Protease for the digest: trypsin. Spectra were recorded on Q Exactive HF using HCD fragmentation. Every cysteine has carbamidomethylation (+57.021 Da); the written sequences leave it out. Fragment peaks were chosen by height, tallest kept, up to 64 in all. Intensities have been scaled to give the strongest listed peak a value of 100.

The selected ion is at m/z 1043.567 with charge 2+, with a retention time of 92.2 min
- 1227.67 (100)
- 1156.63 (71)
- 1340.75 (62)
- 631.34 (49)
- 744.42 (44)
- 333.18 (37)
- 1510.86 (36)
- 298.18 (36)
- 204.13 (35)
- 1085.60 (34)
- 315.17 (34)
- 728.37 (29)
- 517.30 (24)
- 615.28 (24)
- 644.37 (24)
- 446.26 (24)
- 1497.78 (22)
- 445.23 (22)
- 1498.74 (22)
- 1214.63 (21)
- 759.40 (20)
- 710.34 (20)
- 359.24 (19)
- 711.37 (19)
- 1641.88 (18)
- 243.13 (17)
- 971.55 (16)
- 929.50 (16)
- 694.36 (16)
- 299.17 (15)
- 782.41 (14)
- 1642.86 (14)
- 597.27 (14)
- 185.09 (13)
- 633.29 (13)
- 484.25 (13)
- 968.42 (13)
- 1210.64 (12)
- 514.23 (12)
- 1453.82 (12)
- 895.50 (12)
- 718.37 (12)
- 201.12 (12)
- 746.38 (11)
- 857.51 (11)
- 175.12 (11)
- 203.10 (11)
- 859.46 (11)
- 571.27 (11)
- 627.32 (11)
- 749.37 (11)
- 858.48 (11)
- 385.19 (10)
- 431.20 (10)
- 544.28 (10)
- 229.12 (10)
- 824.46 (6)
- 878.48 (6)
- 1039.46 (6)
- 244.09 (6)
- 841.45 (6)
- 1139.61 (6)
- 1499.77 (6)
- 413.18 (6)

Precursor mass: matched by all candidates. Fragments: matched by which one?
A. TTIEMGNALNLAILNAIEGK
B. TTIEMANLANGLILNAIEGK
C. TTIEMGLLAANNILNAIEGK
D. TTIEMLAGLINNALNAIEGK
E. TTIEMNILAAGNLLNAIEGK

Option: C; peptide: TTIEMGLLAANNILNAIEGK. Matched b and y ions stand at 13 for A, 11 for B, 18 for C, 12 for D and 12 for E.

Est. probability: 99%
Peak labels: y12 = 1227.67 | y11 = 1156.63 | y13 = 1340.75 | y6 = 631.34 | y7 = 744.42 | y3 = 333.18 | y15 = 1510.86 | b3-H2O = 298.18 | y2 = 204.13 | y10 = 1085.60 | y3-H2O = 315.17 | b7-H2O = 728.37 | y5 = 517.30 | b6-H2O = 615.28 | y4 = 446.26 | b4 = 445.23 | internal IE = 243.13 | y9 = 971.55 | internal LNA = 299.17 | b2-H2O = 185.09 | b6 = 633.29 | y12-NH3 = 1210.64 | b7 = 746.38 | y8 = 857.51 | b2 = 203.10 | b8 = 859.46 | internal IEMG = 431.20 | b8-H2O = 841.45 | y11-NH3 = 1139.61